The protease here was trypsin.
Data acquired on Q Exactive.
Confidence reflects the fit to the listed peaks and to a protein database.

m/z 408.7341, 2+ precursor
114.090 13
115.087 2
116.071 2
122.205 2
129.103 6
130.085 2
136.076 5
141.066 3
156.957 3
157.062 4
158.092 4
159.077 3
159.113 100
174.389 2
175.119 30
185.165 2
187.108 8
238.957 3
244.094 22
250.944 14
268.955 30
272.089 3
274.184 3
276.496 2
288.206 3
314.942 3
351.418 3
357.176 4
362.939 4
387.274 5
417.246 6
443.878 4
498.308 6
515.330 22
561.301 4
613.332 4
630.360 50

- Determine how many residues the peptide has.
  7 residues long.

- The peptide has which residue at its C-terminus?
  R (arginine).

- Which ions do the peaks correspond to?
  y1-NH3 at 158.092, a2 at 159.113, y1 at 175.119, b2 at 187.108, internal DQ at 244.094, y2 at 274.184, internal DQL at 357.176, y3 at 387.274, y4-NH3 at 498.308, y4 at 515.330, y5-NH3 at 613.332, y5 at 630.360

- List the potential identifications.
  SVDQLVR 99%

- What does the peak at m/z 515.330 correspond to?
  The peak at m/z 515.330 belongs to y4, i.e. the last 4 residues (QLVR), charge 1+.

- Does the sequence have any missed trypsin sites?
  It has none.